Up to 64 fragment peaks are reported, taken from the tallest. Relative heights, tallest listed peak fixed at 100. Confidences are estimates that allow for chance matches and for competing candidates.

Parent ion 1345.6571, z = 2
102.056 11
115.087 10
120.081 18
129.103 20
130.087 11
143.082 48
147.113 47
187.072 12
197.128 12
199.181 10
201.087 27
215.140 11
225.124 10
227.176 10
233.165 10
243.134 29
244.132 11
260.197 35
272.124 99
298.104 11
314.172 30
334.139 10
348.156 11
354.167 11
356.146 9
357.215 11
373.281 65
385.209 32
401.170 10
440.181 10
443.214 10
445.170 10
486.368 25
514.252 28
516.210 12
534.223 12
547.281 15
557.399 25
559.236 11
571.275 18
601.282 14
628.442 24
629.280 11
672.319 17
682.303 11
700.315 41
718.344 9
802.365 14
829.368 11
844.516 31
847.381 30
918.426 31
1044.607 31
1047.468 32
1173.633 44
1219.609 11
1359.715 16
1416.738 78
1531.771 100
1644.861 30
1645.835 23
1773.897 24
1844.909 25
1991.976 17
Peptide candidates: {"AAELEGEFAELNGWEAESEAAILLK": "near certain"}
Modifications: none | Molecular formula: C120H184N28O42 | Calculated mass: 2689.3123 Da | Backbone bonds with an ion: 20 of 24 | Protein match: Uncharacterized ABC transporter ATP-binding protein YkpA (ykpA, O31716) | Organism: Bacillus subtilis | Order not shown by the fragments: L11-N12, A16-E17, S18-E19
Annotation: y1 = 147.113 | y2 = 260.197 | y3 = 373.281 | y4 = 486.368 | y5 = 557.399 | y6 = 628.442 | y8 = 844.516 | y10 = 1044.607 | y11 = 1173.633 | y12 = 1359.715 | y13 = 1416.738 | b2 = 143.082 | b3 = 272.124 | b4 = 385.209 | b5 = 514.252 | b6 = 571.275 | b7 = 700.315 | b8 = 847.381 | b9 = 918.426 | b10 = 1047.468 | y1-H2O = 129.103 | y1-NH3 = 130.087 | b7-H2O = 682.303 | b8-H2O = 829.368 | a2 = 115.087 | a3 = 244.132 | a4 = 357.215 | a7 = 672.319 | EG internal = 187.072 | IL-CO internal = 199.181 | AE internal = 201.087 | EL-CO internal = 215.140 | EL-H2O internal = 225.124 | IL internal = 227.176 | EL internal = 243.134 | AEL internal = 314.172 | GEF internal = 334.139 | EFA internal = 348.156 | AELE internal = 443.214 | WEAE internal = 516.210 | imm. E = 102.056 | imm. F = 120.081

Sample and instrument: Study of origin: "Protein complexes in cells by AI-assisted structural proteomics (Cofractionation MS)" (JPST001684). The biological material was derived from Bacillus subtilis subsp. subtilis str. 168. Conditions of this sample: strain: 168. Enzymatic digestion was performed using trypsin. Note that the instrument was Q Exactive.